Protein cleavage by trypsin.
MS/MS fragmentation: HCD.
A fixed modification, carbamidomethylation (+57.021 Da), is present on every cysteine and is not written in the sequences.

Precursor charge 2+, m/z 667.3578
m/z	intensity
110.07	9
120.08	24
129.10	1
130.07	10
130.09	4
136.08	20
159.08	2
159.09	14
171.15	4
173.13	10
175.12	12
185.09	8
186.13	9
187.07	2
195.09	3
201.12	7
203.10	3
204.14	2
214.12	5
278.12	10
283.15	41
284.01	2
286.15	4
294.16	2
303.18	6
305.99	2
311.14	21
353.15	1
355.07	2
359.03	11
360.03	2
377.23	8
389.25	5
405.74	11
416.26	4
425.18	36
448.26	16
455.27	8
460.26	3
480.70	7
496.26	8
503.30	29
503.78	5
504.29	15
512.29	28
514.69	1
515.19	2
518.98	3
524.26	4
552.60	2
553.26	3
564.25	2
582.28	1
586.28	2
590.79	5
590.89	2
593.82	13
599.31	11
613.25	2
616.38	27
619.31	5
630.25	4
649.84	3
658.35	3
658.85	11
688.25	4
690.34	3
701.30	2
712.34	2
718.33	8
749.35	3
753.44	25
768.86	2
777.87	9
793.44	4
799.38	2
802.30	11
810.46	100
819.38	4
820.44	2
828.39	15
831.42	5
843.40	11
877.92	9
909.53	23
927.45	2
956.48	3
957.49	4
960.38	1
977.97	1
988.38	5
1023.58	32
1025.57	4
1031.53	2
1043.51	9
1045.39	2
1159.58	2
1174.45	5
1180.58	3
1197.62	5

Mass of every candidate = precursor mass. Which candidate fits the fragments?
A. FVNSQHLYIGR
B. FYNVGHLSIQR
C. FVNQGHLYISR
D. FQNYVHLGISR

Which one? B, FYNVGHLSIQR. Count of matched b and y ions: 3 for A, 20 for B, 3 for C and 3 for D.

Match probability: 0.99
Annotation: 810.46 is y7 | 283.15 is a2 | 425.18 is b3 | 1023.58 is y9 | 503.30 is y4 | 512.29 is y9++ | 616.38 is y5 | 753.44 is y6 | 120.08 is Imm-F | 909.53 is y8 | 311.14 is b2 | 136.08 is Imm-Y | 593.82 is y10++ | 175.12 is y1 | 405.74 is y7++ | 658.85 is prec-NH3++ | 173.13 is int(LS-CO) | 278.12 is int(YN) | 110.07 is Imm-H | 186.13 is int(NV-CO) | 496.26 is a4 | 455.27 is y8++ | 718.33 is b6 | 377.23 is y6++ | 201.12 is int(LS) | 303.18 is y2 | 503.78 is y9-NH3++ | 831.42 is b7 | 214.12 is int(NV) | 524.26 is b4 | 793.44 is y7-NH3 | 416.26 is y3 | 690.34 is a6 | 658.35 is prec-H2O++ | 195.09 is int(GH) | 1031.53 is b9 | 294.16 is int(VGH) | 701.30 is b6-NH3 | 564.25 is b5-NH3